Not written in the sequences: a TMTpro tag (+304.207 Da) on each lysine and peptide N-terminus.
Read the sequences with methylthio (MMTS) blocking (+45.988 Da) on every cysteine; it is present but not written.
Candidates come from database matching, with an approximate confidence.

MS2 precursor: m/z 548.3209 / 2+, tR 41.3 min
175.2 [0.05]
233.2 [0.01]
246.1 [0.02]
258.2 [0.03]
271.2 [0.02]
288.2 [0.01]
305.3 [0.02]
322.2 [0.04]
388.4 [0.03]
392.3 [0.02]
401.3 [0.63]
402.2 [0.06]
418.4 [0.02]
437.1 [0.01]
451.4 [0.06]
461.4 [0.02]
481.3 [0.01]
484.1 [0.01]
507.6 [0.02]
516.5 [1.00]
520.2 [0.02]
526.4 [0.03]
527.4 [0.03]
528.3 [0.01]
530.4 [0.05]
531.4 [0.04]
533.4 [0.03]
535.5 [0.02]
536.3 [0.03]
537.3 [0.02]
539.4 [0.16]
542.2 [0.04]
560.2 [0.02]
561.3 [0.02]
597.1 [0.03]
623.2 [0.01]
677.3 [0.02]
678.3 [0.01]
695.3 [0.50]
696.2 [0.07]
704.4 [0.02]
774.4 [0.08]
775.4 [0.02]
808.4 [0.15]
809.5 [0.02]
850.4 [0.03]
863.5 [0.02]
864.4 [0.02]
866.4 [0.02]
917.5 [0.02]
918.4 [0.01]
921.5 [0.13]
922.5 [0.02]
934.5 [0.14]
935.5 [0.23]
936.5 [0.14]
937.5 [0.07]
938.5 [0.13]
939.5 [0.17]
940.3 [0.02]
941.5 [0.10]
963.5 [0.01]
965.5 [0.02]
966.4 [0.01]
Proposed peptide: SSTDILR (prob. 95%)
Formula: C40[13C]7H83N11[15N]2O16
Mass error: +1.5 ppm
Intensity explained: 60%
Bonds covered: 5 of 6
Source protein: Protein AHNAK2 (AHNAK2, Q8IVF2)
Location: 5264-5270
Order taken from the database: S2-T3
Ion assignments: 175.2 -> y1 +R, 401.3 -> y3 +IL, 516.5 -> y4 +D, 392.3 -> b1 +S, 695.3 -> b4 +STD, 808.4 -> b5 +I, 921.5 -> b6 +L, 271.2 -> y2-NH3, 461.4 -> b2-H2O, 451.4 -> a2, 539.4 -> prec-H2O 2+, 402.2 -> y3 13C, 696.2 -> b4 13C, 809.5 -> b5 13C, 922.5 -> b6 13C

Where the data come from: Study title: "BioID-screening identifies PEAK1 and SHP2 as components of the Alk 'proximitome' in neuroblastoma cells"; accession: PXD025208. The sample comes from Homo sapiens. The sample: strain: neuroblastoma cell line expressing inducible ALK-BirA*; material: cells; extract: streptavidin pull-down of biotinylated proteins. Proteins were cut into peptides with trypsin. Data were collected with CID fragmentation on Orbitrap Fusion Lumos. Fragment masses are of low resolution, good to about 0.5 m/z.